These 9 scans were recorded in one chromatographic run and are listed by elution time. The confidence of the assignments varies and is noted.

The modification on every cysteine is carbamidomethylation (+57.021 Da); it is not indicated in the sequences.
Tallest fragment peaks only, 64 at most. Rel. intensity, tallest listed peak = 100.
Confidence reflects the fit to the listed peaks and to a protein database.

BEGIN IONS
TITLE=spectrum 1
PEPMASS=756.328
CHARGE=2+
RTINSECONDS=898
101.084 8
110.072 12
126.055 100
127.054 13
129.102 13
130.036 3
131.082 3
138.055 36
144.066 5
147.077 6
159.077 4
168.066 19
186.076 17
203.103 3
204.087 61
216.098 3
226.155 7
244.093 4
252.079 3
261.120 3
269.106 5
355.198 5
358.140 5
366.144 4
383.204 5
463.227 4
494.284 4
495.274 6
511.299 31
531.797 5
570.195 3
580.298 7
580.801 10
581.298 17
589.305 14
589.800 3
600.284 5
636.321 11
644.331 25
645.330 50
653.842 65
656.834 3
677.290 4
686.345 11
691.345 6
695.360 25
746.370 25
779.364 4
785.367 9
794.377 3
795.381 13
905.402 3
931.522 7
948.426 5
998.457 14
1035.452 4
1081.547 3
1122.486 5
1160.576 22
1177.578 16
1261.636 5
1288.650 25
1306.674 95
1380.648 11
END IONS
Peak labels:
- 463.227: y5+
- 600.284: y6+ +H
- 785.367: y8+ +GQ
- 948.426: y9+ +Y
- 1035.452: y10+ +S
- 1122.486: y11+ +S
- 677.290: y14++ +GSS
- 159.077: b2+ +SA
- 216.098: b3+ +G
- 131.082: a2+
- 110.072: imm(H)
Putative IDs:
- SAGSSSSYGQHGSGSR (high, 85%)
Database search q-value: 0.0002 | Protein match: Hornerin (HRNR, Q86YZ3) | Position in protein: 510-525 | Protein's organism: Homo sapiens | Order not fixed by the main ion series: S1-A2, G9-Q10, G12-R16

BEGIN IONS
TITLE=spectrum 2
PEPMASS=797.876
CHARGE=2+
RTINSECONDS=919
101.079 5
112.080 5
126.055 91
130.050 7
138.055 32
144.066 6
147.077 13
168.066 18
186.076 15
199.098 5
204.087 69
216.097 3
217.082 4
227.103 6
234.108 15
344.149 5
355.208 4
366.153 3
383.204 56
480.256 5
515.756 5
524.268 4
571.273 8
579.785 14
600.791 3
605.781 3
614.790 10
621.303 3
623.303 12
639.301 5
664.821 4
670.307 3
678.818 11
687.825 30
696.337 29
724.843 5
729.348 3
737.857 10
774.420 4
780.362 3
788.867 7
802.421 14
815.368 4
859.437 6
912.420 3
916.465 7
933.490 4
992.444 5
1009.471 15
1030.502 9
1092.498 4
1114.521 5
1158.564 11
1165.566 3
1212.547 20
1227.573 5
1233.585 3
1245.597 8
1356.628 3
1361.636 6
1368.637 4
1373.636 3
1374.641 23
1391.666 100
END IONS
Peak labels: nothing assigned
Putative IDs: unassigned

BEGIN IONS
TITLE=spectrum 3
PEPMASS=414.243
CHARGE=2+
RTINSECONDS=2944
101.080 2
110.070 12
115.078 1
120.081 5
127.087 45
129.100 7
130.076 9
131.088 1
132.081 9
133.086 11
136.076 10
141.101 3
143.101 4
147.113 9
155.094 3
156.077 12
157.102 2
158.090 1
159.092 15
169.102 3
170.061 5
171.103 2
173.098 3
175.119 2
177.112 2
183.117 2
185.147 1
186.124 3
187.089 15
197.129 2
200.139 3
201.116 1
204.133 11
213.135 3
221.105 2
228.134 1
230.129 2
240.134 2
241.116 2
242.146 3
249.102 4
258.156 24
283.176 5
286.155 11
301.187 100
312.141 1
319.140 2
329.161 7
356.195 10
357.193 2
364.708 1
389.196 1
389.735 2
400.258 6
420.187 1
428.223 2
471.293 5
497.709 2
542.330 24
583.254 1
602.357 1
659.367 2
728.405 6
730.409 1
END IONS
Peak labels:
- 147.113: y1+ +K
- 204.133: y2+ +G
- 301.187: y3+ +P
- 400.258: y4+ +V
- 471.293: y5+ +A
- 542.330: y6+ +A
- 728.405: y7+ +W
- 364.708: y7++
- 286.155: b2+ +VW
- 357.193: b3+ +A
- 186.124: y2-H2O+
- 283.176: y3-H2O+
- 356.195: y7-NH3++
- 197.129: internal VP
- 329.161: internal WAA
- 159.092: imm(W)
Putative IDs:
- VWAAVPGK (very high, 99%)
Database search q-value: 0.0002 | Protein match: Profilin-1 (PFN1, P07737) | Position in protein: 31-38 | Protein's organism: Homo sapiens | Order not fixed by the main ion series: none

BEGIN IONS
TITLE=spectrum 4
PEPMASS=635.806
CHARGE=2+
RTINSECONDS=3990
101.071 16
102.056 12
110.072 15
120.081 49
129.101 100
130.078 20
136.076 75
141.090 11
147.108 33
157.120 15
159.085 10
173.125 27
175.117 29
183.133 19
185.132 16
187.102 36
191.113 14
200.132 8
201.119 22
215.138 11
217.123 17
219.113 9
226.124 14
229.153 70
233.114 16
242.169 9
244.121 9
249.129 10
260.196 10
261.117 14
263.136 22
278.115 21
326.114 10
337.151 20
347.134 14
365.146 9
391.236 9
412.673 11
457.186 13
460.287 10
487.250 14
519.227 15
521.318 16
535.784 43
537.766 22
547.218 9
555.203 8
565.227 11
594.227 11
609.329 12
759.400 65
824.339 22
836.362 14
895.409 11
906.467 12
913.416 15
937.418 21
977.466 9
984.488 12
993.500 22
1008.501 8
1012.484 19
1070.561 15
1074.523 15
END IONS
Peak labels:
- 175.117: y1+ +R
- 460.287: y4+ +ATL
- 759.400: y7+ +PSD
- 906.467: y8+ +F
- 993.500: y9+ +S
- 278.115: b2+ +YN
- 365.146: b3+ +S
- 347.134: b3-H2O+
- 337.151: a3+
- 120.081: imm(F)
- 136.076: imm(Y)
Putative IDs:
- YNSFPSDATLR (very high, 99%)
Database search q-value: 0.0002 | Protein match: Scavenger receptor cysteine-rich domain-containing protein DMBT1 (DMBT1, Q9UGM3) | Position in protein: 1874-1884 | Protein's organism: Homo sapiens | Order not fixed by the main ion series: Y1-N2, P5-D7, A8-L10

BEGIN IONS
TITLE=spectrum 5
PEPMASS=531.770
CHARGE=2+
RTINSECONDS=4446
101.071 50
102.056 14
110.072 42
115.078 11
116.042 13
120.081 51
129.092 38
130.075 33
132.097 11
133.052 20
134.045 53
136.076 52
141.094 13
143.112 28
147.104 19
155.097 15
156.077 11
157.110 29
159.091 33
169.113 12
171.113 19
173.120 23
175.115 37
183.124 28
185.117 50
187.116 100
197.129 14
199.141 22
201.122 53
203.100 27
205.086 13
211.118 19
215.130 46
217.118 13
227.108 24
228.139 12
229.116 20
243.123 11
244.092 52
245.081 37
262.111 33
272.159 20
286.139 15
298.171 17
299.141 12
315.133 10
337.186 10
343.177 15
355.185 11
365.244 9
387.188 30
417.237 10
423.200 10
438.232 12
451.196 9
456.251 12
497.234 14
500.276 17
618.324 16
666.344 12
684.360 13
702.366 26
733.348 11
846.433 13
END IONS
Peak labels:
- 134.045: y1+ +D
- 203.100: b2+ +TT
- 417.237: b4+ +LT
- 702.366: b7+ +GLD
- 244.092: y2-H2O+
- 245.081: y2-NH3+
- 298.171: b3-H2O+
- 456.251: b5-H2O+
- 684.360: b7-H2O+
- 101.071: imm(Q)
Putative IDs:
- TTLTGLDVQD (moderate, 75%)

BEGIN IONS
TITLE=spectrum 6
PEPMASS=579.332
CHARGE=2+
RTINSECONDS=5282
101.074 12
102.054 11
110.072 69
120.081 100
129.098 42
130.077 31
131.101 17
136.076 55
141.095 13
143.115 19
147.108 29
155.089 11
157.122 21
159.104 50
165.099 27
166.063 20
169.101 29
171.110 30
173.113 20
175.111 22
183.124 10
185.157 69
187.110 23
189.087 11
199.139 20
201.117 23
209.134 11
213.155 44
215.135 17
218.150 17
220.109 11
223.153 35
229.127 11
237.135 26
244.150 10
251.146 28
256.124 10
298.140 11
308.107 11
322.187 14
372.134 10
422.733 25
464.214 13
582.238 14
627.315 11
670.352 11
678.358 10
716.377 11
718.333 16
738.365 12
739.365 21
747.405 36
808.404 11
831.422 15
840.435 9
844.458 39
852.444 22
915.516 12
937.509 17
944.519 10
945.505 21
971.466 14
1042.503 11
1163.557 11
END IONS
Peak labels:
- 218.150: y2+ +AK
- 747.405: y7+
- 844.458: y8+ +P
- 422.733: y8++
- 945.505: y9+ +T
- 120.081: imm(F)
Putative IDs:
- LVTPPAVFDAK (moderate, 75%)

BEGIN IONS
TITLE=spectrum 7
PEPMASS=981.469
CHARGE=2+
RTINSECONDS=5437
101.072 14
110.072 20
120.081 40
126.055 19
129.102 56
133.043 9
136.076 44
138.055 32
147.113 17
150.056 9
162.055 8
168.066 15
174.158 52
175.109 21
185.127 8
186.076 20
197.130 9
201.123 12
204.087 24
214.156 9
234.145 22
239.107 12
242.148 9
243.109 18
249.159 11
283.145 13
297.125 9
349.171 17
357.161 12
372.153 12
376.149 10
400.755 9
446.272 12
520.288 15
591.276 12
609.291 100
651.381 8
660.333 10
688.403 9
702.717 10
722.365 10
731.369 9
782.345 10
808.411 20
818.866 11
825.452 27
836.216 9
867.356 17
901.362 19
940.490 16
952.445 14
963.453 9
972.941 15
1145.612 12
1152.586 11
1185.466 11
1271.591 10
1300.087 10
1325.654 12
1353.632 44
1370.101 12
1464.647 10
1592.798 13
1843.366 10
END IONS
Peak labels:
- 147.113: y1+ +K
- 234.145: y2+ +S
- 349.171: y3+ +D
- 609.291: y5+ +PY
- 722.365: y6+ +L
- 1152.586: y10+
- 243.109: b2+ +NQ
- 372.153: b3+ +E
- 867.356: b8+
- 1353.632: b12+
- 129.102: y1-H2O+
- 591.276: y5-H2O+
- 1325.654: a12+
- 972.941: prec-NH3++
- 376.149: internal PYD
- 101.072: imm(Q)
- 110.072: imm(H)
- 136.076: imm(Y)
Putative IDs:
- NQEVSDHGLPYLPYDSK (very high, 99%)
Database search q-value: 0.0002 | Protein match: Lactoperoxidase (LPO, P22079) | Position in protein: 333-349 | Protein's organism: Homo sapiens | Order not fixed by the main ion series: N1-Q2, V4-H7, L9-Y11, P13-Y14

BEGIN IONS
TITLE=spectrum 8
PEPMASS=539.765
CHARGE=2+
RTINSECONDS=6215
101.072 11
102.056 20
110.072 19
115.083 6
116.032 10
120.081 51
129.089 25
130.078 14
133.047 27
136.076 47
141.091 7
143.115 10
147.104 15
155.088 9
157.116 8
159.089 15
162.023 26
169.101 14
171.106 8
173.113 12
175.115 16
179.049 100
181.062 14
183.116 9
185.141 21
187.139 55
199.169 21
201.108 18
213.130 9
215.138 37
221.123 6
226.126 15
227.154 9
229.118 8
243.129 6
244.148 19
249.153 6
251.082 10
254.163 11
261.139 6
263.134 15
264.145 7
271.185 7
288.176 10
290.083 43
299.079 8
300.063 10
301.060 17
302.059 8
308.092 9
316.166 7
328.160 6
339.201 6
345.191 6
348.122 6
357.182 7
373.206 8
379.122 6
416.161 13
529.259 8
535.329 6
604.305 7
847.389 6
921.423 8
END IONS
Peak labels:
- 179.049: y1+ +C
- 308.092: y2+ +E
- 379.122: y3+ +A
- 215.138: b2+ +TL
- 290.083: y2-H2O+
- 535.329: b6-H2O+
- 316.166: internal PAF
- 339.201: internal LGPA
- 102.056: imm(E)
- 120.081: imm(F)
Putative IDs:
- TLLGPAFAEC (low, 55%)

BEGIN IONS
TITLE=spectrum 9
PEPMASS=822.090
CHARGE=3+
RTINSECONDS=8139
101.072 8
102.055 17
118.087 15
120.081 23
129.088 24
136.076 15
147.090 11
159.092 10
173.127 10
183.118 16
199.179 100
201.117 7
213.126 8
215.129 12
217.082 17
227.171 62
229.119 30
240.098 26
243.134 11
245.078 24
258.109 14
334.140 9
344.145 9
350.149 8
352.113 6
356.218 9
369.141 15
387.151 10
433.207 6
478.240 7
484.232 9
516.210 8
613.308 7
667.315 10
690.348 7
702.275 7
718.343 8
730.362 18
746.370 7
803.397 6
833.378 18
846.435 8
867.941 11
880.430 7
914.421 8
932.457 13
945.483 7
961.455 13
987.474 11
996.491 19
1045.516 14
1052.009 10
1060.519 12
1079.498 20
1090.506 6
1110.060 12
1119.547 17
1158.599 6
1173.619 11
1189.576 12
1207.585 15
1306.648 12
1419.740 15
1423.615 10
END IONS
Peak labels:
- 118.087: y1+ +V
- 730.362: y7+
- 1079.498: y10+ +PHD
- 1207.585: y11+ +K
- 1306.648: y12+ +V
- 1419.740: y13+ +I
- 1119.547: y20++
- 227.171: b2+ +LL
- 356.218: b3+ +E
- 613.308: b5+ +QE
- 1045.516: b9+
- 1158.599: b10+ +I
- 867.941: b15++
- 229.119: y2-H2O+
- 344.145: y3-H2O+
- 1189.576: y11-H2O+
- 199.179: a2+
- 217.082: internal DE-CO
- 240.098: internal EQ-H2O
- 243.134: internal LE
- 245.078: internal DE
- 258.109: internal EQ
- 334.140: internal FAD
- 369.141: internal EQE-H2O
- 387.151: internal EQE
- 433.207: internal FADV
- 478.240: internal KPHD
- 101.072: imm(Q)
- 102.055: imm(E)
- 120.081: imm(F)
Putative IDs:
- LLEQEFADVIVKPHDPATVDEV (high, 90%)
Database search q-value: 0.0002 | Protein match: Cornulin (CRNN, Q9UBG3) | Position in protein: 36-57 | Protein's organism: Homo sapiens | Order not fixed by the main ion series: Q4-E5, F6-V9, P13-D15, P16-E21

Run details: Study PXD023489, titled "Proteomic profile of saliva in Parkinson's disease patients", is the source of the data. This one is from Homo sapiens. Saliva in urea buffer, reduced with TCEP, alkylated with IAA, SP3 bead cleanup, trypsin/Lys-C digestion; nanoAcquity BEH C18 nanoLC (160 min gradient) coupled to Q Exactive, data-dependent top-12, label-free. Sample conditions: material: saliva. Cleavage enzyme: trypsin. Mass spectrometer: Q Exactive.